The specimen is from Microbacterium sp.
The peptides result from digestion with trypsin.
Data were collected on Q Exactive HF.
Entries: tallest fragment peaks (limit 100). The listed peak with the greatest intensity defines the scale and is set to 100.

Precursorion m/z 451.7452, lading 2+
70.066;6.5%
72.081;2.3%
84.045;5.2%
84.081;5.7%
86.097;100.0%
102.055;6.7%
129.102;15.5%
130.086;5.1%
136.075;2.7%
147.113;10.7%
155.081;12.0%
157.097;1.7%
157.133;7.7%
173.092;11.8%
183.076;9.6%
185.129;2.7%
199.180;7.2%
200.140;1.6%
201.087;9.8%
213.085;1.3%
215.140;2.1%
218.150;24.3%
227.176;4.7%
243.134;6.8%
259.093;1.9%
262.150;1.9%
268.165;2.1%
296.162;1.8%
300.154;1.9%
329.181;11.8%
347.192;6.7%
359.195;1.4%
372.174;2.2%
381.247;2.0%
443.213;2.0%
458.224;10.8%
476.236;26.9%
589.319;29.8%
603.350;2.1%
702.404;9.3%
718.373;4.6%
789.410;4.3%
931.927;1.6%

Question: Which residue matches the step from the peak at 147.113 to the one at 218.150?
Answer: Measured gap 71.037 versus residue mass 71.037: a match to alanine (A).

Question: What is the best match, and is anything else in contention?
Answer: EALLEEAK
Confidence: near certain, 99%

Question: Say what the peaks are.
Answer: y1 = 147.113, y2 = 218.150, y3 = 347.192, y4 = 476.236, y5 = 589.319, y6 = 702.404, b2 = 201.087, y1-H2O = 129.102, y1-NH3 = 130.086, y2-H2O = 200.140, y3-H2O = 329.181, y4-H2O = 458.224, b2-H2O = 183.076, b3-H2O = 296.162, a1 = 102.055, a2 = 173.092, LL-CO internal = 199.180, LE-CO internal = 215.140, LL internal = 227.176, LE internal = 243.134, EE internal = 259.093, LEE internal = 372.174, LEEA internal = 443.213, immonium E-H2O = 84.045, immonium K-NH3 = 84.081, immonium L/I = 86.097
Another precursor seems to contribute: IADIVESR (2+), giving b2 = 185.129, y2 = 262.150, b3 = 300.154, y5 = 603.350, y6 = 718.373, y7 = 789.410